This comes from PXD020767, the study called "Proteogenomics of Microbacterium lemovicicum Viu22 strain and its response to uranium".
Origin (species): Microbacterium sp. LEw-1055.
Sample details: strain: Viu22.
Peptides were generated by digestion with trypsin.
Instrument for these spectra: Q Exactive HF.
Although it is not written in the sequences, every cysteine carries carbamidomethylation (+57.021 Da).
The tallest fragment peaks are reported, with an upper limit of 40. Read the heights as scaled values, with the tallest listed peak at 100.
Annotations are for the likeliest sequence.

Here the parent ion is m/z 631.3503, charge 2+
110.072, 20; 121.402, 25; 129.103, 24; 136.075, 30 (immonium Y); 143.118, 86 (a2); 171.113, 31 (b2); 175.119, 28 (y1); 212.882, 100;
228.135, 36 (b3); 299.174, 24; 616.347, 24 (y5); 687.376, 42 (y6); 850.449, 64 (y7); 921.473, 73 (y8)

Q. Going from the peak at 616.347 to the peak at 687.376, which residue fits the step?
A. Here the gap is 71.029, a match for alanine (A) with its residue mass of 71.037.

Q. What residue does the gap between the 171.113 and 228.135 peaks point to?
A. Gap: 57.022 | Match: glycine (G) | Residue mass: 57.021

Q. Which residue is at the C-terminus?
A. Residue: arginine (R).

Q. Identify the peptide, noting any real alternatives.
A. GLGLAYAQELAR
Reliability: firm, 99%

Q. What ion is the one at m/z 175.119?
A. m/z: 175.119 | Ion: y1 | Description: the last residue (R), charge 1+

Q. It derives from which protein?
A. Dehydrogenase (NS220_05860, A0A147EYN7, Microbacterium testaceum), residues 16 to 27; it is shared, with other genes numbering 1.

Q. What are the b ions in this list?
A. b2 and b3.